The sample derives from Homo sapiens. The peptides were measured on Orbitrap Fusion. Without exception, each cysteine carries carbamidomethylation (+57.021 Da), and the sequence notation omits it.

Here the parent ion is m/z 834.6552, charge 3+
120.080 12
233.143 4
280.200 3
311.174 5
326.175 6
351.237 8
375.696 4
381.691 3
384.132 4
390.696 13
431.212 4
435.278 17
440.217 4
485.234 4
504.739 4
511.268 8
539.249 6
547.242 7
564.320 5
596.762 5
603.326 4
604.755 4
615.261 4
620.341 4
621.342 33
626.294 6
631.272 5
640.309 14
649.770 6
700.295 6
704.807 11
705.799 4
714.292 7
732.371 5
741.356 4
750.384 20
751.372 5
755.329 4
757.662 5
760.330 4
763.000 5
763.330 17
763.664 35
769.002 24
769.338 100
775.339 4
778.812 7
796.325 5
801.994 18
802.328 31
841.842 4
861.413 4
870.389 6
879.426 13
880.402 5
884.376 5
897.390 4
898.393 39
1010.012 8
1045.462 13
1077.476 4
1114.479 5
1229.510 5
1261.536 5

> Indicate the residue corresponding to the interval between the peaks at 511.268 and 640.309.
A residue mass of 129.043, that of glutamate (E), matches the observed gap of 129.041.

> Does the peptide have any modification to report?
Yes. The peptide carries the following: a heavy SILAC label on R1, phosphorylation on S9, phosphorylation on S11, a heavy SILAC label on R19 and a heavy SILAC label on K20.

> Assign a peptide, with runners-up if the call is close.
R[Label:13C(6)15N(4)]IACEEEFS[Phospho]DS[Phospho]EEEGEGGR[Label:13C(6)15N(4)]K[Label:13C(6)15N(2)]
Posterior probability: 0.99

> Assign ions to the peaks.
b7 898.393
y6 621.342
p-H3PO4+++ isotope 802.328
y7 750.384
p-H3PO4+++ 801.994
y4 435.278
b5 640.309
y8 879.426
b8 1045.462
imm. F 120.080
b3 351.237
b4 511.268
y10-H3PO4++ 539.249
a7 870.389
y11-H3PO4++ 596.762
y5 564.320
b10-H3PO4 1229.510
y7-H2O 732.371
y6++ 311.174
b9-H3PO4 1114.479
y9++ 504.739
y7++ 375.696
y8-H2O 861.413
b10-H3PO4++ 615.261
y8++ 440.217
y6-H2O 603.326
y8-H2O++ 431.212
b2 280.200

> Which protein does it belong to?
Histone deacetylase 1 (HDAC1, Q13547), residues 413 to 432.